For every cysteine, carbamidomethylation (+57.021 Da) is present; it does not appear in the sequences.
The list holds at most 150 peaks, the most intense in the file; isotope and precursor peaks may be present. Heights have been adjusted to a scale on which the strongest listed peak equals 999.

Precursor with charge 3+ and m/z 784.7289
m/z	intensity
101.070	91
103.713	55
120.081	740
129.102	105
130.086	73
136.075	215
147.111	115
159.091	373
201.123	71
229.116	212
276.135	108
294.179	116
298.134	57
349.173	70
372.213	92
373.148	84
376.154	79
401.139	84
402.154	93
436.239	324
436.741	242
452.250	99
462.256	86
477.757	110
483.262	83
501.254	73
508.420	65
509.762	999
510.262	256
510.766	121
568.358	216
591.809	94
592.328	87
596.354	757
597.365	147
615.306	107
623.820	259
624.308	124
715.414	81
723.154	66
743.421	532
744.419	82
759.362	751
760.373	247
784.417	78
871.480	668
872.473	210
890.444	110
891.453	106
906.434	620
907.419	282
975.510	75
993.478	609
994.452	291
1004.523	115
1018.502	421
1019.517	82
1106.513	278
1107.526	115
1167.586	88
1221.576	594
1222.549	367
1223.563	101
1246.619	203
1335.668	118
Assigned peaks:
y1: 147.111
y2: 294.179
y4: 452.250
y5: 615.306
y7: 759.362
y8: 906.434
y9: 993.478
y11: 1221.576
b5: 483.262
b6: 596.354
b7: 743.421
b7^2: 372.213
b8: 871.480
b8^2: 436.239
b9: 1018.502
b9^2: 509.762
b11: 1246.619
b11^2: 623.820
y1-18: 129.102
y1-17: 130.086
b9-17^2: 501.254
a6: 568.358
int(LS): 201.123
int(ID): 229.116
int(FQ): 276.135
int(M[Oxidation]ID): 376.154
immonium Q: 101.070
immonium F: 120.081
immonium Y: 136.075
b8^2 13C: 436.741
b9^2 13C: 510.262
b9^2 13C2: 510.766
b7 13C: 744.419
Rank 1: RPTGALFQM[Oxidation]IDLSFGSYSAFK
Match confidence: high, 99%
Mods: oxidation on M9
Molecular formula: C108H162N26O31S
Precursor error: +1.2 ppm
Matched intensity: 70%
Protein: Probable superoxide dismutase [Fe] (sodF, O35023)
Position in protein: 166-186
Species: Bacillus subtilis
Neutral mass: 2351.165 Da
Residues whose order the peaks leave open: R1-A5, G15-S16, S18-A19

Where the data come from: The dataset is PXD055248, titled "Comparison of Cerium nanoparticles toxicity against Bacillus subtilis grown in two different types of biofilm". Origin (species): Bacillus subtilis. Sample conditions: strain: NCIB3610. Cleavage enzyme: trypsin. Acquisition instrument: Q Exactive.